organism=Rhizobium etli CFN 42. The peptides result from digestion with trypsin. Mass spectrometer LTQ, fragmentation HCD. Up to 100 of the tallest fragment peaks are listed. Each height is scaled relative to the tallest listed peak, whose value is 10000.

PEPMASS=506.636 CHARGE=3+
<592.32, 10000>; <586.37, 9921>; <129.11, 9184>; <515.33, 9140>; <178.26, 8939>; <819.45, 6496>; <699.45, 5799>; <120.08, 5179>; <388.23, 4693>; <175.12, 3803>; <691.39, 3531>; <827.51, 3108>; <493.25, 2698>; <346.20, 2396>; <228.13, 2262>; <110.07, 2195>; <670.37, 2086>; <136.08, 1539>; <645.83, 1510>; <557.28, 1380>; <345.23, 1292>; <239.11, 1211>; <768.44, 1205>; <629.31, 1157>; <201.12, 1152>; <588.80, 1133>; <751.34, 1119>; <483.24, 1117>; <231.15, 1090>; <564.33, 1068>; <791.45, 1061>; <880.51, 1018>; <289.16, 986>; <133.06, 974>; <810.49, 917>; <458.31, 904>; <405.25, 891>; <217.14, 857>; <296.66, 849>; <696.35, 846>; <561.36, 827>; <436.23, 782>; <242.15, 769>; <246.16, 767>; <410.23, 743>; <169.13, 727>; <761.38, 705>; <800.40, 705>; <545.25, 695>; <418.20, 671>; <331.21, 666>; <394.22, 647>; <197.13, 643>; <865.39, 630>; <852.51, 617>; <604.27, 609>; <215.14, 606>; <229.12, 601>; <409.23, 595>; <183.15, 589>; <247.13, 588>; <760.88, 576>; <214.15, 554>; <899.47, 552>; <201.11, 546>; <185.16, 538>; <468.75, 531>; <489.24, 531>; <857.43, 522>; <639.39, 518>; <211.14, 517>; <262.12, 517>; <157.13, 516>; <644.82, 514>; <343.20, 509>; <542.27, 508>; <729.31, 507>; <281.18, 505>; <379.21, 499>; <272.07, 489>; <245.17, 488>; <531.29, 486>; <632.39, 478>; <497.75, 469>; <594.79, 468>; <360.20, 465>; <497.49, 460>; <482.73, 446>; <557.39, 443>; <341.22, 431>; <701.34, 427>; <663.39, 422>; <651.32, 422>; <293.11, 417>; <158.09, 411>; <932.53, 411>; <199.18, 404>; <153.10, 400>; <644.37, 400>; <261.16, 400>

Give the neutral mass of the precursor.
Using (m/z − 1.00728) × 3, the mass is 1516.886 Da.

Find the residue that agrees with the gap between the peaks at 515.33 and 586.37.
The gap comes to 71.04. The residue that fits is alanine (A), residue mass 71.04.

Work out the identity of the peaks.
175.12 → y1
246.16 → y2
345.23 → y3
458.31 → y4
515.33 → y5
586.37 → y6
699.45 → y7
827.51 → y8
436.23 → b4
493.25 → b5
247.13 → b5^2
592.32 → b6
296.66 → b6^2
691.39 → b7
346.20 → b7^2
819.45 → b8
410.23 → b8^2
932.53 → b9
158.09 → y1-NH3
810.49 → y8-NH3
663.39 → b14-H2O^2
564.33 → a6
791.45 → a8
214.15 → internal QI-CO
228.13 → internal VQ
242.15 → internal QI
341.22 → internal VQI
110.07 → immonium H

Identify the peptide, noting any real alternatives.
HGQIGVVQIAGLVAR - 99%